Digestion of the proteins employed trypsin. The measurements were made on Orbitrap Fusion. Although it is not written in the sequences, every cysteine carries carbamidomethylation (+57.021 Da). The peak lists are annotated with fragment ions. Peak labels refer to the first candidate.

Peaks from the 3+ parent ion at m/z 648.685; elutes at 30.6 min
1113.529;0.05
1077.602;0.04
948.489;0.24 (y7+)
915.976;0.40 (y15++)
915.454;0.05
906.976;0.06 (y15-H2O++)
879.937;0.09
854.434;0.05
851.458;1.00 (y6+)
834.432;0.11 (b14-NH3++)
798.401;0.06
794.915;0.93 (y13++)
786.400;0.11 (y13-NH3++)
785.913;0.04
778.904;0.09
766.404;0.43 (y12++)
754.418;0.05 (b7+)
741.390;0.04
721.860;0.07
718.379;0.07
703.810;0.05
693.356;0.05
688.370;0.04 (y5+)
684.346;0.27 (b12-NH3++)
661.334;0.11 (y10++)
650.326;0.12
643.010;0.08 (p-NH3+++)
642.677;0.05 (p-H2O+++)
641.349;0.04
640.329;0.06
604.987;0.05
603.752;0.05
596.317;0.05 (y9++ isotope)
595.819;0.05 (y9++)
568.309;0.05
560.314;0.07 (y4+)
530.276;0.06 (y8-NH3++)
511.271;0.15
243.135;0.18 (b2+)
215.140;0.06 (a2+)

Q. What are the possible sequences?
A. IEIGPIMNKPYQHYLK
Probability: 99%
Next best: none close

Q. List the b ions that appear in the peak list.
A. b2 and b7.